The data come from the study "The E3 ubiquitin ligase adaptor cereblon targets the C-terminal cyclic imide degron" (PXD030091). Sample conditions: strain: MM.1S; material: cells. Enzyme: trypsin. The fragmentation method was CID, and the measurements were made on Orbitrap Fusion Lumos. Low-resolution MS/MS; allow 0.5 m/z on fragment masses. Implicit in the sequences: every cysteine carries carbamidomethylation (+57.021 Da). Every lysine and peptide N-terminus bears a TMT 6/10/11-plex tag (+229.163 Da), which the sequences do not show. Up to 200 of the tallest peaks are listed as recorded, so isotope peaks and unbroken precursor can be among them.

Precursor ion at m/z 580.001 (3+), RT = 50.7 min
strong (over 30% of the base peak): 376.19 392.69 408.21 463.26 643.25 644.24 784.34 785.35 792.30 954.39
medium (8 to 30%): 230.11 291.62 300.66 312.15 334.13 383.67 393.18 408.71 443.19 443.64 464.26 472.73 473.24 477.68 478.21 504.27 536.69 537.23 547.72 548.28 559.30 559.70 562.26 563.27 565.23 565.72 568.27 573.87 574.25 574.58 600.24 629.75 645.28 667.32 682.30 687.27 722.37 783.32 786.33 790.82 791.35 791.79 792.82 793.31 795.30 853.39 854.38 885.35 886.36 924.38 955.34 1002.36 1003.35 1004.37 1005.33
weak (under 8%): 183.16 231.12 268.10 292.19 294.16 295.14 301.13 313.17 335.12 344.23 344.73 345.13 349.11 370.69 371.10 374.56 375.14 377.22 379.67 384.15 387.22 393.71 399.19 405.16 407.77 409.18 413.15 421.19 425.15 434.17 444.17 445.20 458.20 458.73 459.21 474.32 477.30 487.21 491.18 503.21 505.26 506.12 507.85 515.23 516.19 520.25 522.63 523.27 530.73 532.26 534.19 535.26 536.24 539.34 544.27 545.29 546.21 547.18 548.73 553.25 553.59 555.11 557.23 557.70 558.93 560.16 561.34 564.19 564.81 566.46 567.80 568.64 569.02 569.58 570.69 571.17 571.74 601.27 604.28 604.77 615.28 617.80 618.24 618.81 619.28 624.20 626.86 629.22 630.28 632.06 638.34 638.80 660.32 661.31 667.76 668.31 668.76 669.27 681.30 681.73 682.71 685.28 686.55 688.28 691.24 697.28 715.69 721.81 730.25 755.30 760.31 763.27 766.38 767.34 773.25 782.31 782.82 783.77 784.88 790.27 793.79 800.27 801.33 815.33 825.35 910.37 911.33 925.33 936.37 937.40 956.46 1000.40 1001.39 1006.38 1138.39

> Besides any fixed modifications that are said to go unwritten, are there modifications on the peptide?
Negative.

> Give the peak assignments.
y1 +K (376.19); y2 +S (463.26); y3 +H (600.24); y3 2+ (300.66); y4 +S (687.27); y5 +P (784.34); y5 2+ (392.69); y6 +T (885.35); y6 2+ (443.19); y8 2+ +PI (548.28); b2 +DI (458.20); b3 +G (515.23); b4 +Q (643.25); b6 +PI (853.39); b7 +T (954.39); b7 2+ (478.21); b11 2+ (682.30); p-H2O 3+ (574.25); y1 13C (377.22); y2 13C (464.26); y3 13C (601.27); b4 13C (644.24); y4 13C (688.28); b6 13C (854.38); y6 13C (886.36); b7 13C (955.34)

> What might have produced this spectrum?
DIGQPITPSHSK
Conf.: 99%

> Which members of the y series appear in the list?
y1, y2, y3, y4, y5, y6 and y8.